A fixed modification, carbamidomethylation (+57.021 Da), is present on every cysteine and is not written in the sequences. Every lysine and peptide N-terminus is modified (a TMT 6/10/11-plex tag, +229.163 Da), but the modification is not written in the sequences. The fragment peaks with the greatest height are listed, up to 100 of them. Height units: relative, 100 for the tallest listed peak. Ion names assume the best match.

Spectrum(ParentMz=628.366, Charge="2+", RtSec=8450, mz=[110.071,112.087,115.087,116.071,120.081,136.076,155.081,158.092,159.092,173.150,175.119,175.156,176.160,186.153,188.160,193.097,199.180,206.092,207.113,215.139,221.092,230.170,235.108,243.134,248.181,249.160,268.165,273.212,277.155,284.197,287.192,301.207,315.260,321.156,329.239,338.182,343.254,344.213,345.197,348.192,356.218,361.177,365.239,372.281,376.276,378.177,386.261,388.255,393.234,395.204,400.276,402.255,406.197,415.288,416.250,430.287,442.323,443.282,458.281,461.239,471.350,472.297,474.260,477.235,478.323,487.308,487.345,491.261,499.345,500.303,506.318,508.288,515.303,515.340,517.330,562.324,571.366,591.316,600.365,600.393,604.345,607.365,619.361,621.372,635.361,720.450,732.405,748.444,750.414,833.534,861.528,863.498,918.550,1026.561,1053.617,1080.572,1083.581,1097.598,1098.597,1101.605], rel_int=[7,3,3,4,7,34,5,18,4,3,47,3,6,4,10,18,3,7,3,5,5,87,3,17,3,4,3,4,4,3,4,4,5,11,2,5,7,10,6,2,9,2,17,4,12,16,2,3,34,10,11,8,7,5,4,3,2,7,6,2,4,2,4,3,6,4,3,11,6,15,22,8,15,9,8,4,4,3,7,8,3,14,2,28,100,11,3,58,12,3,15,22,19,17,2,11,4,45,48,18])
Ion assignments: 635.361 [b3], 230.170 [intact tag], 748.444 [b4], 175.119 [y1], 136.076 [imm. Y], 393.234 [b1], 621.372 [y5], 506.318 [b2], 863.498 [y7], 918.550 [b6], 158.092 [y1-NH3], 193.097 [int(GY-CO)], 365.239 [a1], 243.134 [int(LE)], 378.177 [y3-NH3], 861.528 [b5], 607.365 [a3], 750.414 [y6], 321.156 [y2-NH3], 491.261 [y4-NH3], 720.450 [a4], 395.204 [y3], 356.218 [int(LEL)], 508.288 [y4], 478.323 [a2], 215.139 [int(LE-CO)], 338.182 [y2], 221.092 [int(GY)], 604.345 [y5-NH3], 833.534 [a5], 284.197 [int(LLG)], 112.087 [imm. R-NH3], 732.405 [y6-H2O], 619.361 [precursor-H2O++]
Candidate sequences:
- YLELLGYR | 99%
PTMs: only the fixed ones | Formula: C57[13C]4H95N12[15N]O15 | Theoretical neutral mass: 1254.7175 Da | Share of listed intensity explained: 60% | Backbone bonds with an ion: 7 of 7 | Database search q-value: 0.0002 | Order not shown by the fragments: none

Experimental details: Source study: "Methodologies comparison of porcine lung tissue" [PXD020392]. The sample was taken from Sus scrofa domesticus. Lung proteins extracted by boiling in SDS/NP-40 lysis buffer, BCA and in-gel quantitation, TMT 11-plex labelling, peptide fractionation, Orbitrap LC-MS with MS2, SPS-MS3 or RTS-MS3 acquisition. Sample details: material: lung tissue; tmt mix: control and hydrogen sulfide inhalation lung samples; fraction: fraction 4. The proteins were cleaved with trypsin. The mass spectrometer used was Orbitrap Fusion Lumos, with HCD as the fragmentation method.